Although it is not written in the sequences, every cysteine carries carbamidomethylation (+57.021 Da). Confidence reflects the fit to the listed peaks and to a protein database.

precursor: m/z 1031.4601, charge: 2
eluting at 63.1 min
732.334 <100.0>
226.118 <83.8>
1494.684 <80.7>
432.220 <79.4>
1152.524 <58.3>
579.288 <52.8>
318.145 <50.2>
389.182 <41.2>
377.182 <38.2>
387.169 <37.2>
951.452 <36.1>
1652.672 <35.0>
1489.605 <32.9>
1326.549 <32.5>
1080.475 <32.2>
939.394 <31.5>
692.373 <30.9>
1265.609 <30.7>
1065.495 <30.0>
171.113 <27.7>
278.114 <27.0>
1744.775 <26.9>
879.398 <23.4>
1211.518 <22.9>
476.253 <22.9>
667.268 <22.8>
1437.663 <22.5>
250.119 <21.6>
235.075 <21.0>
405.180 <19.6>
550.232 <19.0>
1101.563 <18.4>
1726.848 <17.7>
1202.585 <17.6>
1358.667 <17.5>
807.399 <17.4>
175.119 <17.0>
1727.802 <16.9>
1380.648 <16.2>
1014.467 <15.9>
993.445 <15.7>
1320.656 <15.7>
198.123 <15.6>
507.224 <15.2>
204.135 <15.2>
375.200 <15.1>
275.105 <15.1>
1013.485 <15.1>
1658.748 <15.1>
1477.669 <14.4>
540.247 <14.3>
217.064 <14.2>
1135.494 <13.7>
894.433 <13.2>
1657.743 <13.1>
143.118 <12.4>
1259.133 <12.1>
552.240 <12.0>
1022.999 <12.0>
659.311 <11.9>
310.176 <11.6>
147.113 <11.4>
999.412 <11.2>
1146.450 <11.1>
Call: AVM[+15.9949]SYGGDLSNGSDLFGGNGK (prob. 99%)
Calculated mass: 2060.9109 Da | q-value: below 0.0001 | Protein match: Keratin, type I cytoskeletal 20 (Krt20, Q9D312) | Protein positions: 58-78 | Observed mass: 2060.906 Da
Assigned peaks:
143.118 → a(2)
147.113 → y(1)
171.113 → b(2)
204.135 → y(2)
217.064 → internal M[+15.9949]S-H2O
235.075 → internal M[+15.9949]S
278.114 → internal YGG
318.145 → b(3)
375.200 → y(4)
377.182 → a(4)
387.169 → b(4)-H2O
405.180 → b(4)
432.220 → y(5)
550.232 → b(5)-H2O
579.288 → y(6)
692.373 → y(7)
807.399 → y(8)
894.433 → y(9)
951.452 → y(10)
1065.495 → y(11)
1135.494 → y(12)-NH3
1152.524 → y(12)
1265.609 → y(13)
1380.648 → y(14)
1437.663 → y(15)
1477.669 → y(16)-NH3
1494.684 → y(16)
1657.743 → y(17)
1658.748 → y(17) 13C

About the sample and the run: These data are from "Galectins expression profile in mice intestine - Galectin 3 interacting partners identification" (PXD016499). The sample analysed here came from Mus musculus. For digestion, trypsin was used. Fragmentation used: HCD.